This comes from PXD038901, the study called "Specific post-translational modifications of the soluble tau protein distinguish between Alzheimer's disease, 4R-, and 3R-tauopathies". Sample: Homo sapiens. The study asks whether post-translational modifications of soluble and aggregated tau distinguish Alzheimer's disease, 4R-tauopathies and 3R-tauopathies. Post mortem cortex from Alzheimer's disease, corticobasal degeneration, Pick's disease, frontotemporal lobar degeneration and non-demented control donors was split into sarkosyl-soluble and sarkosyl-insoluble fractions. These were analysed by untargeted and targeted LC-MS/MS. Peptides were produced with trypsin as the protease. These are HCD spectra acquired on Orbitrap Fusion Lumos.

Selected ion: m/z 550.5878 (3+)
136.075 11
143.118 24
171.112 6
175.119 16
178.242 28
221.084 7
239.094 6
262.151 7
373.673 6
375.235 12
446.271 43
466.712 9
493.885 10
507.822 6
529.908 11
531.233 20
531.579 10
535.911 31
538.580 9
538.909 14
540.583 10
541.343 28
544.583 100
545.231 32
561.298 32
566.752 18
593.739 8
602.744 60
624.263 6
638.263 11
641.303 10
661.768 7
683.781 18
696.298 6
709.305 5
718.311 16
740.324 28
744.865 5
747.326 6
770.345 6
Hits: {"GLLTYTSWEDALSR, carrying a calcium ion in place of two protons (+37.947 Da) at an undetermined site": "probable"}
From protein: NADH-ubiquinone oxidoreductase 75 kDa subunit, mitochondrial (NDUFS1, P28331)
Residues: 312-325
Species: Homo sapiens
Peak identities: [(136.075, "Y immonium"), (143.118, "a2"), (171.112, "b2"), (175.119, "y1"), (262.151, "y2"), (375.235, "y3"), (446.271, "y4"), (493.885, "y12³⁺"), (531.579, "y13³⁺"), (544.583, "p-H2O³⁺"), (561.298, "y5"), (683.781, "y11²⁺"), (740.324, "y12²⁺")]